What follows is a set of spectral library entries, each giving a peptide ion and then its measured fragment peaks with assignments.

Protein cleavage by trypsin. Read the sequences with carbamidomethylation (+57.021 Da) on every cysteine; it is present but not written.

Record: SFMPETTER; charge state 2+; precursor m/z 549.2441
207.107 [5] 235.103 [3](b2+) 290.092 [1] 348.143 [1] 366.151 [2]
405.205 [1](y3+) 506.253 [8](y4+) 506.715 [3] 567.287 [2] 635.289 [11](y5+)
671.279 [1] 673.336 [1] 677.330 [1] 678.329 [1] 683.381 [1]
695.348 [2] 715.317 [2](y6-NH3+) 715.336 [2] 732.315 [1] 732.346 [100](y6+)
810.369 [2] 845.379 [2](y7-H2O+) 863.384 [28](y7+) 870.386 [1] 873.434 [2]
886.468 [1] 925.403 [2]
Assignment confidence: 99%